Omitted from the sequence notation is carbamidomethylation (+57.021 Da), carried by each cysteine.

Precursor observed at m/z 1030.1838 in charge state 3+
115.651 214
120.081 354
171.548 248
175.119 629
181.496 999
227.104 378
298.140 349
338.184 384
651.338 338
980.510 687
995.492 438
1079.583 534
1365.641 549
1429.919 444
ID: ALDAPVFHVNADDPEAVTFVSELALEYR (confidence 60%)
Observed mass: 3087.530 Da
Fragment annotation: 120.081 -> imm(F), 175.119 -> y_1, 227.104 -> internal PE, 298.140 -> internal PEA, 338.184 -> y_2, 651.338 -> y_5, 980.510 -> y_8, 1079.583 -> y_9, 1365.641 -> b_13

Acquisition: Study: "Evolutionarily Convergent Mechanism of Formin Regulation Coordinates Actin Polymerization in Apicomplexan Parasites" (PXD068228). The sample was obtained from Toxoplasma gondii ME49. Recorded for this sample: strain: ME49; extract: in-gel tryptic digest. Proteins were subjected to digestion with trypsin. The peptides were measured on Orbitrap Eclipse.